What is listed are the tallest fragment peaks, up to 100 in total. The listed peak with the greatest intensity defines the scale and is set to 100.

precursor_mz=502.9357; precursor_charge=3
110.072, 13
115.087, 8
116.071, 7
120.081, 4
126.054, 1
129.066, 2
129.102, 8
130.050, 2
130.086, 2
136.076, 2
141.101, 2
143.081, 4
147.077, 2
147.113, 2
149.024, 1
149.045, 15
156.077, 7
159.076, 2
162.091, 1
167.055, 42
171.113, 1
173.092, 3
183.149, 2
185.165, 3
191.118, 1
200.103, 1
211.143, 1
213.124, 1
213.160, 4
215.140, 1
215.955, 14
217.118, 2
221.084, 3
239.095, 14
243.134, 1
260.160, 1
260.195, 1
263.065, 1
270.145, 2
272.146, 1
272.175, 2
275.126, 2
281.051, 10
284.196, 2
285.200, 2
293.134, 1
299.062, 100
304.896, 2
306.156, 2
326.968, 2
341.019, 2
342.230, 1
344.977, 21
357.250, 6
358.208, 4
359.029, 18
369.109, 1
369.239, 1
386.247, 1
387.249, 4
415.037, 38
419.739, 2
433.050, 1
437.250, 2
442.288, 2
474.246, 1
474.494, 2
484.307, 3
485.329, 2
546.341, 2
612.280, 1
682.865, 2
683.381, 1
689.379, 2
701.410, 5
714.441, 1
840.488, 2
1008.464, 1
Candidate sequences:
1. AAGAASHTSPEGIPIK	90%
Calculated mass: 1505.7838 Da; Error: +1.0 ppm; Explained intensity: 11%; Backbone bonds with an ion: 6 of 15; Measured neutral mass: 1505.785 Da
Assignments: imm. H 110.072, y1-H2O 129.102, a2 115.087, y3 357.250, b2 143.081, y1 147.113, y1-NH3 130.086, y14++ 682.865, y8 840.488, y2 260.195, b3 200.103

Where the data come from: This one is from Hermetia illucens. Sample conditions: material: whole larvae; time: fifth-instar larvae, 24 h after challenge; treatment: untreated control; extract: 8 M urea lysate, ultrafiltration filtrate (peptides). No protease step here; the peptides were measured undigested. Fragmentation: HCD; instrument: Q Exactive HF-X.